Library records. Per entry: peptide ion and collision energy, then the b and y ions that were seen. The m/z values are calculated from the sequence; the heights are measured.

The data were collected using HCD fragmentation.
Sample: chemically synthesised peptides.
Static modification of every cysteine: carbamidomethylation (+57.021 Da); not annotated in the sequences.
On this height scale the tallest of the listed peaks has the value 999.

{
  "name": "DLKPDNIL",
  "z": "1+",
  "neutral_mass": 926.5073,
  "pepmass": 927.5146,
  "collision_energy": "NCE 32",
  "mass_to_charge": [229.118, 357.213, 454.266, 569.293, 571.309, 683.336, 699.404, 796.420, 812.488],
  "abundance": [30, 60, 60, 130, 999, 90, 250, 240, 80],
  "ion": ["b2", "b3", "b4", "b5", "y5", "b6", "y6", "b7", "y7"]
}

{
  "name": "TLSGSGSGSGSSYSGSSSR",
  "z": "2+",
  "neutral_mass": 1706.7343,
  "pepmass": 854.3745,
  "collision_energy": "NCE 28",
  "mass_to_charge": [175.119, 215.139, 262.151, 302.171, 349.183, 359.193, 436.215, 446.225, 493.237, 503.246, 580.269, 590.278, 603.255, 631.766, 647.299, 675.282, 703.793, 734.332, 743.332, 747.309, 791.353, 803.851, 830.364, 878.385, 917.396, 965.417, 974.417, 1061.449, 1118.471, 1128.480, 1205.503, 1215.512, 1262.524, 1349.556, 1406.578, 1493.610],
  "abundance": [40, 310, 50, 100, 100, 40, 60, 70, 200, 40, 340, 60, 30, 70, 30, 90, 220, 40, 190, 999, 20, 80, 290, 30, 170, 20, 440, 230, 460, 20, 240, 20, 330, 100, 120, 200],
  "ion": ["y1", "b2", "y2", "b3", "y3", "b4", "y4", "b5", "y5", "b6", "y6", "b7", "y13²⁺", "y14²⁺", "b8", "y15²⁺", "y16²⁺", "b9", "y7", "y17²⁺", "b10", "y18²⁺", "y8", "b11", "y9", "b12", "y10", "y11", "y12", "b13", "y13", "b14", "y14", "y15", "y16", "y17"]
}

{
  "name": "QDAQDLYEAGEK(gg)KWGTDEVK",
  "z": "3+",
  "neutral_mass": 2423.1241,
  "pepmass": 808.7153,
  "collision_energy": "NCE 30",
  "mass_to_charge": [147.113, 244.093, 246.181, 315.130, 375.224, 443.188, 490.251, 558.215, 591.298, 602.820, 648.320, 667.341, 695.852, 731.370, 795.892, 834.399, 877.423, 933.965, 962.494, 991.479, 1055.508, 1091.027, 1148.540, 1204.632, 1390.696, 1461.733, 1590.776],
  "abundance": [200, 300, 190, 380, 100, 30, 50, 30, 40, 150, 260, 50, 280, 450, 519, 400, 999, 519, 190, 779, 190, 340, 200, 80, 90, 70, 40],
  "ion": ["y1", "b2", "y2", "b3", "y3", "b4", "y4", "b5", "y5", "y9²⁺", "y6", "y10²⁺", "y11²⁺", "y12²⁺", "y13²⁺", "y7", "y14²⁺", "y15²⁺", "y8", "y16²⁺", "y17²⁺", "y18²⁺", "y19²⁺", "y9", "y11", "y12", "y13"]
}

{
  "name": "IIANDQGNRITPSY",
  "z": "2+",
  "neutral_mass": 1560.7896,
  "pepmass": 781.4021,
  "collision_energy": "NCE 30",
  "mass_to_charge": [182.081, 227.175, 269.113, 298.213, 366.166, 467.214, 491.757, 736.399, 850.442, 907.463, 982.506, 1035.522, 1095.591, 1150.549, 1196.638, 1264.592, 1335.629],
  "abundance": [120, 460, 200, 80, 999, 100, 80, 40, 60, 180, 100, 120, 100, 160, 300, 140, 280],
  "ion": ["y1", "b2", "y2", "b3", "y3", "y4", "b9²⁺", "y6", "y7", "y8", "b9", "y9", "b10", "y10", "b11", "y11", "y12"]
}

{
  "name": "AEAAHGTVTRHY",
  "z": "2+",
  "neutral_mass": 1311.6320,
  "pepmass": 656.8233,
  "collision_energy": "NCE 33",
  "mass_to_charge": [201.087, 272.124, 319.140, 343.161, 475.241, 480.220, 485.746, 497.757, 521.265, 537.242, 556.783, 566.286, 576.289, 621.305, 675.357, 776.405, 833.426, 970.485, 994.506, 1041.522, 1112.560],
  "abundance": [240, 360, 120, 50, 70, 180, 629, 100, 170, 80, 290, 210, 70, 50, 100, 200, 999, 380, 90, 90, 60],
  "ion": ["b2", "b3", "y2", "b4", "y3", "b5", "y8²⁺", "b10²⁺", "y9²⁺", "b6", "y10²⁺", "b11²⁺", "y4", "y11²⁺", "y5", "y6", "y7", "y8", "b10", "y9", "y10"]
}

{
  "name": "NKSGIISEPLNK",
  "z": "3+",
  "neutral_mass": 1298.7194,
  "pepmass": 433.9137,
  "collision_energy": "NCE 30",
  "mass_to_charge": [147.113, 236.150, 243.145, 261.156, 330.177, 350.703, 374.240, 387.199, 471.293, 500.283, 600.335, 613.367, 687.367, 700.399, 800.451],
  "abundance": [140, 150, 180, 360, 20, 10, 90, 90, 999, 799, 100, 70, 589, 20, 50],
  "ion": ["y1", "y4²⁺", "b2", "y2", "b3", "b7²⁺", "y3", "b4", "y4", "b5", "y5", "b6", "y6", "b7", "y7"]
}

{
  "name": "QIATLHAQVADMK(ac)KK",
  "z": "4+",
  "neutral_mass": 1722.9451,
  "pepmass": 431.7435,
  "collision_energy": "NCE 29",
  "mass_to_charge": [147.113, 223.160, 242.150, 275.208, 288.681, 332.692, 346.194, 381.713, 399.885, 431.247, 437.580, 445.313, 471.262, 494.941, 495.276, 526.620, 530.795, 576.354, 599.324, 640.327, 655.866, 691.381, 706.390, 741.909, 762.418, 861.486, 989.545, 1060.582],
  "abundance": [240, 80, 70, 320, 899, 10, 200, 320, 699, 250, 370, 569, 460, 799, 659, 110, 529, 490, 999, 20, 320, 989, 250, 120, 709, 300, 90, 120],
  "ion": ["y1", "y3²⁺", "b2", "y2", "y4²⁺", "b6²⁺", "y5²⁺", "y6²⁺", "y10³⁺", "y7²⁺", "y11³⁺", "y3", "y12³⁺", "y13³⁺", "y8²⁺", "b14³⁺", "y9²⁺", "y4", "y10²⁺", "b12²⁺", "y11²⁺", "y5", "y12²⁺", "y13²⁺", "y6", "y7", "y8", "y9"]
}

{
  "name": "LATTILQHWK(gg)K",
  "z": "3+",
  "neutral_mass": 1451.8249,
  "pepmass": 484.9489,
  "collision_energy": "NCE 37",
  "mass_to_charge": [147.113, 185.128, 286.176, 356.698, 387.224, 389.251, 420.727, 477.269, 500.308, 533.811, 575.330, 584.335, 634.859, 670.378, 712.389, 840.448, 953.532, 1066.616, 1167.663],
  "abundance": [290, 609, 50, 140, 70, 779, 40, 290, 30, 230, 959, 180, 140, 60, 999, 350, 799, 240, 80],
  "ion": ["y1", "b2", "b3", "y4²⁺", "b4", "y2", "y5²⁺", "y6²⁺", "b5", "y7²⁺", "y3", "y8²⁺", "y9²⁺", "y10²⁺", "y4", "y5", "y6", "y7", "y8"]
}

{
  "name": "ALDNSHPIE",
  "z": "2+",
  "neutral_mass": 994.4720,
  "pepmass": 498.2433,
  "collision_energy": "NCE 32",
  "mass_to_charge": [148.060, 185.128, 261.145, 300.155, 358.197, 462.725, 495.256, 582.288, 638.289, 696.331, 735.342, 811.358, 848.426, 924.442],
  "abundance": [130, 380, 50, 70, 400, 30, 120, 80, 30, 210, 10, 999, 20, 70],
  "ion": ["y1", "b2", "y2", "b3", "y3", "y8²⁺", "y4", "y5", "b6", "y6", "b7", "y7", "b8", "y8"]
}

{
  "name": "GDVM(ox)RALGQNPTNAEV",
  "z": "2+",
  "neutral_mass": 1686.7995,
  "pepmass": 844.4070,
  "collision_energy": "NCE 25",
  "mass_to_charge": [247.129, 272.124, 318.166, 419.159, 432.209, 529.756, 575.261, 578.282, 628.806, 630.309, 635.331, 646.298, 685.828, 708.849, 721.346, 744.352, 758.383, 759.382, 785.868, 816.403, 872.411, 929.432, 944.462, 1042.516, 1058.505, 1113.553, 1155.557, 1256.605, 1269.655, 1370.648, 1441.685],
  "abundance": [70, 10, 50, 30, 60, 50, 60, 40, 100, 639, 20, 140, 210, 10, 999, 220, 10, 529, 390, 90, 20, 130, 430, 50, 899, 20, 20, 180, 30, 80, 60],
  "ion": ["y2", "b3", "y3", "b4", "y4", "b10²⁺", "b5", "b11²⁺", "b12²⁺", "y6", "y12²⁺", "b6", "b13²⁺", "y13²⁺", "b14²⁺", "y7", "y14²⁺", "b7", "b15²⁺", "b8", "y8", "y9", "b9", "y10", "b10", "y11", "b11", "b12", "y12", "b13", "b14"]
}